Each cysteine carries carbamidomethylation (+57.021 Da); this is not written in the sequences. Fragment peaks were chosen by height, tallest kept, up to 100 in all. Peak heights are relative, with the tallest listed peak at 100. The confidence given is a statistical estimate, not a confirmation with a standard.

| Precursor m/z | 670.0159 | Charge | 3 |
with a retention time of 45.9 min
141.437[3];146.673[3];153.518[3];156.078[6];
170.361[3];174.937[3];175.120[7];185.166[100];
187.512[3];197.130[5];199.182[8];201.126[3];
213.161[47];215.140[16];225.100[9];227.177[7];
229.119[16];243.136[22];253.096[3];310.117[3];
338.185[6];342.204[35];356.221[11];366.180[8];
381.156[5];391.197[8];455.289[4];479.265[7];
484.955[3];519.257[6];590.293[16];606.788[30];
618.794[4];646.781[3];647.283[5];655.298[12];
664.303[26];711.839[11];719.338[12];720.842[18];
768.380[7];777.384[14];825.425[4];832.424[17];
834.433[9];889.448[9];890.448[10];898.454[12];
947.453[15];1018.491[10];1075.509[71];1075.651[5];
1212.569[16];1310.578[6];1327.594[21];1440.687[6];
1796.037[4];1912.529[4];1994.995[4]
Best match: IVEILLN(deam)HGADIEAQSER (prob. 0.99)
Modified residues: deamidation on N7
Share of listed intensity explained: 89%
Protein's organism: Trichoplusia ni
Observed mass: 2007.026 Da
Order not shown by the fragments: I1-V2, S16-E17
Fragment ions: 175.120 y1, 185.166 a2, 199.182 internal IL-CO, 201.126 internal VE-CO, 213.161 b2, 215.140 internal EI-CO, 225.100 internal N(deam)H-CO, 227.177 internal IL, 229.119 internal VE, 243.136 internal EI, 253.096 internal N(deam)H, 310.117 internal N(deam)HG, 342.204 b3, 356.221 internal EIL, 366.180 internal LN(deam)H, 381.156 internal N(deam)HGA, 391.197 y3, 455.289 b4, 479.265 internal LLN(deam)H, 519.257 y4, 590.293 y5, 606.788 y11 2+, 655.298 y12-H2O 2+, 664.303 y12 2+, 711.839 y13-H2O 2+, 719.338 y6, 720.842 y13 2+, 768.380 y14-H2O 2+, 777.384 y14 2+, 825.425 y15-NH3 2+, 832.424 y7, 889.448 y16-H2O 2+, 898.454 y16 2+, 947.453 y8, 1018.491 y9, 1075.509 y10, 1212.569 y11, 1310.578 y12-NH3, 1327.594 y12, 1440.687 y13

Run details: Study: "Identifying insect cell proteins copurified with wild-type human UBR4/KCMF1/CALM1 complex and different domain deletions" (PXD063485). The sample analysed here came from Trichoplusia ni. Complexes overexpressed in High Five cells, purified by HisTrap and size-exclusion chromatography; in-solution urea denaturation, DTT/IAA, digestion with trypsin, LysC or AspN (semi-specific N-terminal search); Orbitrap Exploris 480. Protein cleavage by trypsin. Instrument: Orbitrap Exploris 480; fragmentation: HCD.